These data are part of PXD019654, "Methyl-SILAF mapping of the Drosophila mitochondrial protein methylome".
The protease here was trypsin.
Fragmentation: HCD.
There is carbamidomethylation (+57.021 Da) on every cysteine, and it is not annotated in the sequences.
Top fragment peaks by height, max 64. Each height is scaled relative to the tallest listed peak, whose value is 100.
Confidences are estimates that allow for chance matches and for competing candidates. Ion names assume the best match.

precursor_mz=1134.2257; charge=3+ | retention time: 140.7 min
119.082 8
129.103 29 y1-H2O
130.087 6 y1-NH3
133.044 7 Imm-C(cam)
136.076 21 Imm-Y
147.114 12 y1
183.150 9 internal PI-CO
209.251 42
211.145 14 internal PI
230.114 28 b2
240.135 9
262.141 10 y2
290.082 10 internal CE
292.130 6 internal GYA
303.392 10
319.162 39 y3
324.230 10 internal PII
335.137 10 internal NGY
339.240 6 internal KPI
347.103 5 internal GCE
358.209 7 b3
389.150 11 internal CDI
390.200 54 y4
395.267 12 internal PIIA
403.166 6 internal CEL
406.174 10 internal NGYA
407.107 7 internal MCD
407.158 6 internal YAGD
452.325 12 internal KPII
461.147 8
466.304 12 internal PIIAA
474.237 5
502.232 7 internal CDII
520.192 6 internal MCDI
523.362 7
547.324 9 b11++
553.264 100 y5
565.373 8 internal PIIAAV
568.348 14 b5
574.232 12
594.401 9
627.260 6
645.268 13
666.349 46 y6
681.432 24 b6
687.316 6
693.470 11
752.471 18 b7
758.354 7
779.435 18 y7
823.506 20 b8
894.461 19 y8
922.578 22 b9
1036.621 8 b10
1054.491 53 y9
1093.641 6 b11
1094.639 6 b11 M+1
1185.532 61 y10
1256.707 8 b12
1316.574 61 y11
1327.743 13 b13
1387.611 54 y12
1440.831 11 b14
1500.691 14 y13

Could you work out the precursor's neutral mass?
The value is 3399.655 Da, the product of (m/z − 1.00728) and 3.

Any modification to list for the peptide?
The answer is no.

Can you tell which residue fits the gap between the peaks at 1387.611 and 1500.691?
Measured gap 113.080 versus residue mass 113.084: a match to leucine or isoleucine (L/I).

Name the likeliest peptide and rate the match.
TQKPIIAAVNGYALGGGCELAMMCDIIYAGDK (confident, 99%)

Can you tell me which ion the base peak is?
m/z 553.264 is labelled y5, which refers to the last 5 residues (YAGDK), charge 1+.

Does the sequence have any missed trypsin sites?
No missed sites.

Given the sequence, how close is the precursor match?
The calculated m/z is 1134.2185, so the error is +6.4 ppm.

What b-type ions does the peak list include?
b2, b3, b5, b6, b7, b8, b9, b10, b11, b12, b13 and b14.